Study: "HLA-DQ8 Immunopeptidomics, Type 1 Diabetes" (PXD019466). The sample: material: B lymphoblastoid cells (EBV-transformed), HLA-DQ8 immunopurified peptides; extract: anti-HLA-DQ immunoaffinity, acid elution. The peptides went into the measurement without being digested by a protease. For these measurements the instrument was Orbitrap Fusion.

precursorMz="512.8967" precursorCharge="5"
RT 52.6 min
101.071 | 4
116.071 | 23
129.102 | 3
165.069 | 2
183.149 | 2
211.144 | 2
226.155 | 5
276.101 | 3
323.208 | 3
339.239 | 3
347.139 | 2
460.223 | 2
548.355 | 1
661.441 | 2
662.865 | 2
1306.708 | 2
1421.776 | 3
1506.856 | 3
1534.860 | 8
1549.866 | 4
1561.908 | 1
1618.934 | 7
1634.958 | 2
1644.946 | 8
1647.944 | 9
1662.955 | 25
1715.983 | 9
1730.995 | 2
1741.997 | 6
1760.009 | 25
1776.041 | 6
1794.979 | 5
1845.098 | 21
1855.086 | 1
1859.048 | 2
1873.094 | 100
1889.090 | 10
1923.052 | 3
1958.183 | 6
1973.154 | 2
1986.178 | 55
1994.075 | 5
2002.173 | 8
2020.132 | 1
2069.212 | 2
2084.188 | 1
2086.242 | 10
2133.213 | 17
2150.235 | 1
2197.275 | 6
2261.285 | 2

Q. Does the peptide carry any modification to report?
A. Yes. To be listed: oxidation on M19.

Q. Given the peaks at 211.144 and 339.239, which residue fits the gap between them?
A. The distance between the peaks is 128.095, which fits the residue mass of lysine (K), 128.095.

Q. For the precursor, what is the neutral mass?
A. The calculation (m/z − 1.00728) × 5 returns 2559.447 Da.

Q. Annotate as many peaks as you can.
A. 116.071 (y1 +P) | 211.144 (b2 +LP) | 339.239 (b3 +K) | 661.441 (b6 +PPK) | 1561.908 (b14) | 1662.955 (b15 +T) | 1760.009 (b16 +P) | 1873.094 (b17 +L) | 1986.178 (b18 +L) | 2133.213 (b19 +M[Oxidation]) | 2261.285 (b20 +Q) | 1644.946 (b15-H2O) | 1741.997 (b16-H2O) | 1855.086 (b17-H2O) | 2069.212 (b19-CH4SO) | 2197.275 (b20-CH4SO) | 183.149 (a2) | 1634.958 (a15) | 1845.098 (a17) | 1958.183 (a18) | 226.155 (internal PK) | 276.101 (internal M[Oxidation]Q) | 323.208 (internal PKP) | 347.139 (internal M[Oxidation]QA) | 460.223 (internal LM[Oxidation]QA) | 548.355 (internal PKPPK) | 101.071 (imm(Q))

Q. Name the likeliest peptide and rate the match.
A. LPKPPKPVSKMRMATPLLM[Oxidation]QALP, high, 95%

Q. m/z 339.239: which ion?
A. m/z 339.239 is identified as b3, representing the first 3 residues (LPK), charge 1+.

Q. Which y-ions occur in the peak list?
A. y1.

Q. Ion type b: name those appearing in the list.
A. b2, b3, b6, b14, b15, b16, b17, b18, b19 and b20.

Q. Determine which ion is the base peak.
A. The ion at m/z 1873.094 is b17, corresponding to the first 17 residues (LPKPPKPVSKMRMATPL), charge 1+.